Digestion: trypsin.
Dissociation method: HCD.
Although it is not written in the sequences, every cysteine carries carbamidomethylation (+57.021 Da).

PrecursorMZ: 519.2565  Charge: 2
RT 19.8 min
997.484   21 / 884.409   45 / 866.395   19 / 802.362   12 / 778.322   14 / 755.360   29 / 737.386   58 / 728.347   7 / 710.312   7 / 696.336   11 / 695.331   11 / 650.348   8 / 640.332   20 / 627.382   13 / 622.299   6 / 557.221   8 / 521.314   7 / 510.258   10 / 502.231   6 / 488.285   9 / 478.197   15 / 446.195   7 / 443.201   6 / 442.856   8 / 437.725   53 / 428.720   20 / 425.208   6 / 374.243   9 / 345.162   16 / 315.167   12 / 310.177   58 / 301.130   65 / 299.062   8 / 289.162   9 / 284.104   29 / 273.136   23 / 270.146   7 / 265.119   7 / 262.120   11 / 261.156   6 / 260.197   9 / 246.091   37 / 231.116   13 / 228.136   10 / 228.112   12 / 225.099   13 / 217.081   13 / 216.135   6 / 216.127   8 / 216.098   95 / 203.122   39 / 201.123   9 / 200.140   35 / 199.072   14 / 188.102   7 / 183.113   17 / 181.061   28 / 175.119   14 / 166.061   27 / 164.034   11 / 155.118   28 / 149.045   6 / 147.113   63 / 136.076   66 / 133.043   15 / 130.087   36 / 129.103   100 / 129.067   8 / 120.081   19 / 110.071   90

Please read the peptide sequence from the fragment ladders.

Precursor neutral mass is 1036.498 Da (m/z 519.2565, charge state 2+).

y ladder, read from the C-terminal end, beginning with water plus a proton (19.018):
y1 147.113: +128.095 = K
y2 260.197: +113.084 = L/I
y3 374.243: +114.046 = N
y4 521.314: +147.071 = F
y5 650.348: +129.034 = E
y6 737.386: +87.038 = S
From: last y ion; to: whole peptide (MH+); difference: 300.12 = a mass that would fit H + Y, or N + W

b ladder, starting at 1.007 for a proton, read from the N-terminus:
b2 301.130: +300.123 = a mass that would fit H + Y, or N + W
b ion 778.322: +477.192 = an open gap
MH+ less water exceeds the last b ion by 241.17, corresponding to a mass that would fit K + L/I

Together the steps give {300.123}SEFNLK, with each open stretch written as its mass. I and L are not distinguished.

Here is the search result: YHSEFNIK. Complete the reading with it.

Gap 300.123 -> YH (300.122)
Calculated mass 1036.498 Da; observed 1036.498 Da.

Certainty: 99%
Fragment ions: 147.113 is y1+, 260.197 is y2+, 374.243 is y3+, 521.314 is y4+, 261.156 is y4++, 650.348 is y5+, 737.386 is y6+, 437.725 is y7++, 301.130 is b2+, 778.322 is b6+, 446.195 is b7++, 129.103 is y1-H2O+, 130.087 is y1-NH3+, 428.720 is y7-H2O++, 273.136 is a2+, 510.258 is parent-H2O++, 478.197 is int(SEFN), 110.071 is H immonium, 120.081 is F immonium, 136.076 is Y immonium
Likely also present: SQVMNIEDSKDYK/3 at m/z 519.58, with 216.098 is b2+, 310.177 is y2+, 315.167 is b3+, 640.332 is y5+, 755.360 is y6+, 997.484 is y8+